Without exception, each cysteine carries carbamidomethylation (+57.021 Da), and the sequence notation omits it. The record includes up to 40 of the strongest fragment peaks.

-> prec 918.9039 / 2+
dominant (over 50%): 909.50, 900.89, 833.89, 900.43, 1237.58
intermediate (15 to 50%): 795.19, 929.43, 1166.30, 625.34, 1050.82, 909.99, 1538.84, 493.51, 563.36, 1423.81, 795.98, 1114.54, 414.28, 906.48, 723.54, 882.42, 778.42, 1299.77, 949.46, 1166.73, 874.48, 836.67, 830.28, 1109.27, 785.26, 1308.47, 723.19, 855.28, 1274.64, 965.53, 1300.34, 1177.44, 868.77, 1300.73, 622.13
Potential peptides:
* AAGVDDAAGCLLCDDSVK: high, 99%
Formula: C73H121N21O30S2
Theoretical neutral mass: 1835.8030 Da
Share of listed intensity explained: 38%
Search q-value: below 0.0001
Protein match: Pyrimidine 5-nucleotidase (AB1Y20_003169, A0AB34JA07)
Location: 157-174
Organism: Prymnesium parvum
Observed mass: 1835.793 Da
Annotated peaks: y5 (563.36) | y6 +C (723.54) | y7 +L (836.67) | y8 +L (949.46) | y10 +GC (1166.30) | y11 +A (1237.58) | y12 +A (1308.47) | y13 +D (1423.81) | y14 +D (1538.84) | b5 (414.28) | b12 (1114.54) | b13 +C (1274.64) | y17-H2O^2+ (874.48) | p-H2O^2+ (909.50)

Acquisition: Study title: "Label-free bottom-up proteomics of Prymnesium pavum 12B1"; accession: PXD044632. Taxon: Prymnesium parvum. The peptides result from digestion with trypsin. Data were collected with CID fragmentation on Orbitrap Fusion. Fragments were measured at unit resolution, so match them within 0.5 m/z.